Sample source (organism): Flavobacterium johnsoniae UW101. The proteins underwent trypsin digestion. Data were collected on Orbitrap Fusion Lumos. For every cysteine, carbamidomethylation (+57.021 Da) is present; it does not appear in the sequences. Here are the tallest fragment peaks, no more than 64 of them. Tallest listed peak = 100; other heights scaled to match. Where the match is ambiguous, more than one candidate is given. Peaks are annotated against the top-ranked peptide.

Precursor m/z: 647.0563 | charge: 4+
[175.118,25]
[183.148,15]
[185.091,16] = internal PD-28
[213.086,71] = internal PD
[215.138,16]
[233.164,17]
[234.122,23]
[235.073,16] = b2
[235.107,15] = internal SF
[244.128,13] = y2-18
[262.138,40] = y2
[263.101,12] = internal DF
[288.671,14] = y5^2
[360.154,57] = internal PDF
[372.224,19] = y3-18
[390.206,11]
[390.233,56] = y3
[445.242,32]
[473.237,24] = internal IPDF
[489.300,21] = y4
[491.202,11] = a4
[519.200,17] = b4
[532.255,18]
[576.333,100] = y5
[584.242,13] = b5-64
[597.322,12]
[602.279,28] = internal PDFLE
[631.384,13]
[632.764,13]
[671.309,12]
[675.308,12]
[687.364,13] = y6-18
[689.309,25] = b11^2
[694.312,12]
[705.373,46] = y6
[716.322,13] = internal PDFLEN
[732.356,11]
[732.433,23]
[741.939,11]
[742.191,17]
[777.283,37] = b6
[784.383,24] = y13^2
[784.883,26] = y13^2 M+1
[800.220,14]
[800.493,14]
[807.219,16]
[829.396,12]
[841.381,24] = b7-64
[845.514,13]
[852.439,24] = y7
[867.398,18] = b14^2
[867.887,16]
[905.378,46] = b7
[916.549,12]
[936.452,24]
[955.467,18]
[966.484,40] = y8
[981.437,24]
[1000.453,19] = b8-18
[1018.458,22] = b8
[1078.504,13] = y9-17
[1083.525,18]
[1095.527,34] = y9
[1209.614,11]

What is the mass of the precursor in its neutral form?
Taking the proton mass 1.00728 off the m/z and then multiplying by 4 gives 2584.196 Da.

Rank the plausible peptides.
{"M[Oxidation]SFHEEKIPDFLENFESVKDK": "confident"}

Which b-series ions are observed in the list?
b2, b4, b6, b7, b8, b11 and b14.

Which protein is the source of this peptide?
Antibiotic biosynthesis monooxygenase (Fjoh_2723, A5FGC9), residues 8 to 28.

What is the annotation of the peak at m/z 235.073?
m/z: 235.073 | Ion: b2 | Description: the first 2 residues (MS), charge 1+

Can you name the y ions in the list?
y2, y3, y4, y5, y6, y7, y8, y9 and y13.